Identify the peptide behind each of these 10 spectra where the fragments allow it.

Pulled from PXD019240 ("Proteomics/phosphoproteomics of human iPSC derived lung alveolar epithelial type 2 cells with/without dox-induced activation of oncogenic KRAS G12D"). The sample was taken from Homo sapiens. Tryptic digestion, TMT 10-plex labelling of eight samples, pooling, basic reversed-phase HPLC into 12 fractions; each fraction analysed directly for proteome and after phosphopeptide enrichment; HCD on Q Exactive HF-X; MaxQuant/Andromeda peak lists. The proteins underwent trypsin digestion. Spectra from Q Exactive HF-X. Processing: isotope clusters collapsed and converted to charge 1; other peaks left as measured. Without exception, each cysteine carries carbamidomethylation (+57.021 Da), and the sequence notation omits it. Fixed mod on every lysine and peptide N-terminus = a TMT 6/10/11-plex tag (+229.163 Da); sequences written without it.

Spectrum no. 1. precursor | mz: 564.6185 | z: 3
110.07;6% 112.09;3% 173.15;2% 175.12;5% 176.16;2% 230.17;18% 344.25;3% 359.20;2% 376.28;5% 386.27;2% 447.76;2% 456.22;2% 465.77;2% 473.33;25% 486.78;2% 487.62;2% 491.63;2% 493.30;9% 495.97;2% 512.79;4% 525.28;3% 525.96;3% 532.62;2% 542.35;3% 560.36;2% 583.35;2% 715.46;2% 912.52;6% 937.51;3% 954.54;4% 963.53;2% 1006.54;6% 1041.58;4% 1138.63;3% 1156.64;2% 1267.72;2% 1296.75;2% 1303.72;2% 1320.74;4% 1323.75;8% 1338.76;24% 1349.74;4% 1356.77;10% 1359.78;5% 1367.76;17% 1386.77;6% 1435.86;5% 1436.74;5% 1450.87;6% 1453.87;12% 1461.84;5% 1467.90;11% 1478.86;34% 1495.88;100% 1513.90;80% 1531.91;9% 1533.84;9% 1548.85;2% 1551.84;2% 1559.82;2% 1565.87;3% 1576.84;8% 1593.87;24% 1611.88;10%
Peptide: RQS[+79.9663]QSRS[+79.9663]PK (confidence 25%); RQSQS[+79.9663]RS[+79.9663]PK (confidence 20%); RQS[+79.9663]QS[+79.9663]RSPK (confidence 20%)
Too few site-determining ions to place the modification firmly.
Marked peaks under the best match: immonium R-NH3 at 112.09 | whole tag at 230.17 | y1 at 376.28 | b1 at 386.27 | y2 at 473.33 | y3-H3PO4 at 542.35 | b3-H3PO4 at 583.35 | b6-H3PO4 at 954.54

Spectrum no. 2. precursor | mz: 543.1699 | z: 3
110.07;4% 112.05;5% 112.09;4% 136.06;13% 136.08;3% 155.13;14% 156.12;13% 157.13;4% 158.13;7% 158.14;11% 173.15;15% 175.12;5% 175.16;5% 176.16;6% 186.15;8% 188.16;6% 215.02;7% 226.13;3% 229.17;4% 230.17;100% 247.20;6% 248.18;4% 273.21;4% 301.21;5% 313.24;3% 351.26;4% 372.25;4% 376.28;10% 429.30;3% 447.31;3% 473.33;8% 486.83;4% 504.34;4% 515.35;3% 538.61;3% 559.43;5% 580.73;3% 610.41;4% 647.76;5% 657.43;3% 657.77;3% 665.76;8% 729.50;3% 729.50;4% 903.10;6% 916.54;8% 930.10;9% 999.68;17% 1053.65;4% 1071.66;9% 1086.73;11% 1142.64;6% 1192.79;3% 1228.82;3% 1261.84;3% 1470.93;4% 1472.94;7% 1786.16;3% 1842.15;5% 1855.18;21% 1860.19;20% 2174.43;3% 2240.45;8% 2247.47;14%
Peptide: unassigned

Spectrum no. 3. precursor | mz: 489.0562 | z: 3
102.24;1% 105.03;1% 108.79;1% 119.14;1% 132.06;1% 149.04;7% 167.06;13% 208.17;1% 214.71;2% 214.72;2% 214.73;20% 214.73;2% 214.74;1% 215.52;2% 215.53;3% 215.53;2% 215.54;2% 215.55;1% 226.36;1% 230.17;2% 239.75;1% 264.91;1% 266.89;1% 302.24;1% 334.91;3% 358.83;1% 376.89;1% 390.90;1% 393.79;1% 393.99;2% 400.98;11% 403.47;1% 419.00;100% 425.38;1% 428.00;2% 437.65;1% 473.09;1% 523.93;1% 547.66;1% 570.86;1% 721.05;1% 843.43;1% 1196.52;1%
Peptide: no reliable match

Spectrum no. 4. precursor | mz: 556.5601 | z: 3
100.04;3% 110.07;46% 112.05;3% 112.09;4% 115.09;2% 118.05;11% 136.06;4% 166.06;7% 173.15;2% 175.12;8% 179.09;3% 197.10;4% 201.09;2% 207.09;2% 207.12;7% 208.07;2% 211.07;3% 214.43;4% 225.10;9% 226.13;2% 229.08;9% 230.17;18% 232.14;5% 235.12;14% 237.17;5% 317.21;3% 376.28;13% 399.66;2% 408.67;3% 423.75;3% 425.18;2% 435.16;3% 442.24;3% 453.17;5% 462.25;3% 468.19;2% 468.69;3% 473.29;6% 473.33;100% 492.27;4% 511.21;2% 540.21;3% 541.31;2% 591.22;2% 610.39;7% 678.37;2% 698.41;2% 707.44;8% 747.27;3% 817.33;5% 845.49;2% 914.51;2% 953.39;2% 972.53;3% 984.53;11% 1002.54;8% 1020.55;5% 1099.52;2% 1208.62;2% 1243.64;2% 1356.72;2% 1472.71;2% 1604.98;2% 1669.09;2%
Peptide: unidentified

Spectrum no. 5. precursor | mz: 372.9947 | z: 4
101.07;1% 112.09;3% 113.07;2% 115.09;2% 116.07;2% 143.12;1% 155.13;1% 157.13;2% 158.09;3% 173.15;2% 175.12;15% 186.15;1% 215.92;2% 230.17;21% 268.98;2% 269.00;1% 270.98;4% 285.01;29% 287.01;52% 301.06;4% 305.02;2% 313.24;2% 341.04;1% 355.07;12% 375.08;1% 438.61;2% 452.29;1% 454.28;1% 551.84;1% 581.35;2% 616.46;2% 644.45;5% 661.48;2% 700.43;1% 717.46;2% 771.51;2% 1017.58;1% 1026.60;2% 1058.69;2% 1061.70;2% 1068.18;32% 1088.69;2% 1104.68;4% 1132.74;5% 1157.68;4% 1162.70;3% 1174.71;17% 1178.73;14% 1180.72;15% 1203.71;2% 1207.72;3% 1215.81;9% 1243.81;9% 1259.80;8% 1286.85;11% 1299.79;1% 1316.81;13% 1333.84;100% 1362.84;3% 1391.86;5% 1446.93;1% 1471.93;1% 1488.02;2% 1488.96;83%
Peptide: GKQGGKAR (confidence 90%)
Bonds covered: 4 of 7
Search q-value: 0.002
Order not fixed by the main ion series: G1-K2, G4-K6
Marked peaks: immonium Q at 101.07 | immonium R-NH3 at 112.09 | y1-NH3 at 158.09 | y1 at 175.12 | whole tag at 230.17 | a2 at 616.46 | b2 at 644.45 | y5-NH3 at 700.43 | y5 at 717.46 | a6 at 1215.81 | b6 at 1243.81 | precursor at 1488.96

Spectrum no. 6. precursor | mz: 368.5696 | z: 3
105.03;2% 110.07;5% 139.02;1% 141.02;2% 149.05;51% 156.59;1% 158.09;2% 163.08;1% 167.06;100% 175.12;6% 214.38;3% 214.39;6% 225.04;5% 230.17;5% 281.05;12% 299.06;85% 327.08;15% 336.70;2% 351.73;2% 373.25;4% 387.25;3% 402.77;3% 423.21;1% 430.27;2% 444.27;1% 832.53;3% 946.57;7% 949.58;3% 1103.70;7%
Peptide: no peptide assigned

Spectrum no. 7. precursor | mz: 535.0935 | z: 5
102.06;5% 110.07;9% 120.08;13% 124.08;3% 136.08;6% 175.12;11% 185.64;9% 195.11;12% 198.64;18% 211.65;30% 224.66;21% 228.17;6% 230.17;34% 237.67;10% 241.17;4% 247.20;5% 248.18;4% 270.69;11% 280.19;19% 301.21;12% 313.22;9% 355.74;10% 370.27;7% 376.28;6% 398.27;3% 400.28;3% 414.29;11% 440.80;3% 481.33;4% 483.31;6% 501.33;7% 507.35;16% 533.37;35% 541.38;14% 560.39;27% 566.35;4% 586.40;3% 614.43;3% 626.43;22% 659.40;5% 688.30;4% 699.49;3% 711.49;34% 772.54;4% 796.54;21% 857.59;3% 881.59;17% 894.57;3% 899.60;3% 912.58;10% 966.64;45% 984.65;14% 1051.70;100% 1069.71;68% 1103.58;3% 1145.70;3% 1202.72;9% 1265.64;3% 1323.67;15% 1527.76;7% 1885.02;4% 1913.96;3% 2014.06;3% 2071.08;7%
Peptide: unidentified

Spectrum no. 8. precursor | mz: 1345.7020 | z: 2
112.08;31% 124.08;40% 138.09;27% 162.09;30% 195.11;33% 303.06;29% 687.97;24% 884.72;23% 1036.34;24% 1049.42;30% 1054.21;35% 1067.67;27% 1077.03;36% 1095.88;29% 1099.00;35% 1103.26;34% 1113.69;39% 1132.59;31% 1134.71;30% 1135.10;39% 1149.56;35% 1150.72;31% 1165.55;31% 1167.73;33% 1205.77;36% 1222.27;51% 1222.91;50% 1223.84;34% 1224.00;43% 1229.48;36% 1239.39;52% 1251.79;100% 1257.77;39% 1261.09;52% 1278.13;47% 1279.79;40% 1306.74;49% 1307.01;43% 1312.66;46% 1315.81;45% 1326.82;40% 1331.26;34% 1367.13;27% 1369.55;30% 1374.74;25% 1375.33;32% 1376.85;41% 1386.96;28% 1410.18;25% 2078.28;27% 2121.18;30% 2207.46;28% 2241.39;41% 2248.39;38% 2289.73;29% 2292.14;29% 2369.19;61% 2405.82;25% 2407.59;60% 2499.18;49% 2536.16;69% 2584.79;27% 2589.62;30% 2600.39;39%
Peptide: unidentified

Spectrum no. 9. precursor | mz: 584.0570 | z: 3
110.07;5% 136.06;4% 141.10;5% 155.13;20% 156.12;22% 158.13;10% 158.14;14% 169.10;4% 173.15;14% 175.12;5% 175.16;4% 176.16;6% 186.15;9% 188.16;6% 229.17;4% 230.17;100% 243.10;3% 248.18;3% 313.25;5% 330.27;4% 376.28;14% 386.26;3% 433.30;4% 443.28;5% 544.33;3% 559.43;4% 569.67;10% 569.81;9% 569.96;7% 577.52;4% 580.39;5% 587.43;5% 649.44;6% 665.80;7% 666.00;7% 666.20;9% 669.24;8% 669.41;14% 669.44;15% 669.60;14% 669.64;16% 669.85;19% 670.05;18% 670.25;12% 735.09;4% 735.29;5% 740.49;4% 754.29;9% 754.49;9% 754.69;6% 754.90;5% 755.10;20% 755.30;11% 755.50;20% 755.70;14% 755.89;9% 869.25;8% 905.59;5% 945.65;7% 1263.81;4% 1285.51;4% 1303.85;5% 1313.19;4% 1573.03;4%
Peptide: not identified

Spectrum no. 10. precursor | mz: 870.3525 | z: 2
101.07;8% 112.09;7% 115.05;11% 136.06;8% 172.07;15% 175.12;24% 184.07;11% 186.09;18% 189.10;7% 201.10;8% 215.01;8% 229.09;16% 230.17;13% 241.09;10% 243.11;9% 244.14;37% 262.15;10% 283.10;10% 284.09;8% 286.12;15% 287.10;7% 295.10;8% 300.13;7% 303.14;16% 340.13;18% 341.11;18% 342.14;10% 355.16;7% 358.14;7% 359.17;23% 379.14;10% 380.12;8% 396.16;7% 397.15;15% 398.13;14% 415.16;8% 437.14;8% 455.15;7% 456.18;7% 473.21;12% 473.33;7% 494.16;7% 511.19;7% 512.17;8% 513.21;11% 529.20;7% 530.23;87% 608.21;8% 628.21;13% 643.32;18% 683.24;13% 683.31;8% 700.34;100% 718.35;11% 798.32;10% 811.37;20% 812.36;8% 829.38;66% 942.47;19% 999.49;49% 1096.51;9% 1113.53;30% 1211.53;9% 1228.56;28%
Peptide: no reliable match